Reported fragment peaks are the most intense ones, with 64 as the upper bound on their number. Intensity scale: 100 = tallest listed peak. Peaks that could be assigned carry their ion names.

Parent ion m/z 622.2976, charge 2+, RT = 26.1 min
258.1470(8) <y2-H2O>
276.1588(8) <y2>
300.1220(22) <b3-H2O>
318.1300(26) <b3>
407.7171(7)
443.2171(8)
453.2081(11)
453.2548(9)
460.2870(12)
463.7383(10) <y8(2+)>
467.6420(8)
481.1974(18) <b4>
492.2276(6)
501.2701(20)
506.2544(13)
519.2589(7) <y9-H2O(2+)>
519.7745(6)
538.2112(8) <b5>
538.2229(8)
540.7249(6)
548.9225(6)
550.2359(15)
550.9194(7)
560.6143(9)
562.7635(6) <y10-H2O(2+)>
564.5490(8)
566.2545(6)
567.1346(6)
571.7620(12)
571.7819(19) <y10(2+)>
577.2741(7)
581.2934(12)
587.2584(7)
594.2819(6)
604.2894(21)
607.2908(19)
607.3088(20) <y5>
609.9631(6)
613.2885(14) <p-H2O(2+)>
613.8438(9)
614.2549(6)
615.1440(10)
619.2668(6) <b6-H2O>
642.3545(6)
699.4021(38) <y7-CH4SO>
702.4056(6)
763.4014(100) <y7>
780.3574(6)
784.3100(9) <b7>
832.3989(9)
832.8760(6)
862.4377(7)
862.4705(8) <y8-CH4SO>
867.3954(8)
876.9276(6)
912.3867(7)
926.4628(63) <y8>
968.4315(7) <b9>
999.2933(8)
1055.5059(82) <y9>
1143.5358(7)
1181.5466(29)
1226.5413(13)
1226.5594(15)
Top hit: TSEYGVM(ox)LAEK
Estimated confidence: 99%
Other possibilities: nothing close
PTMs: oxidation on M7
Molecular formula: C53H86N12O20S
Monoisotopic mass: 1242.5802 Da
Explained intensity: 53%
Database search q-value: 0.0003
Residues the ladder does not order: L8-A9, E10-K11

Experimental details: The protease used was trypsin. Instrument | timsTOF Pro.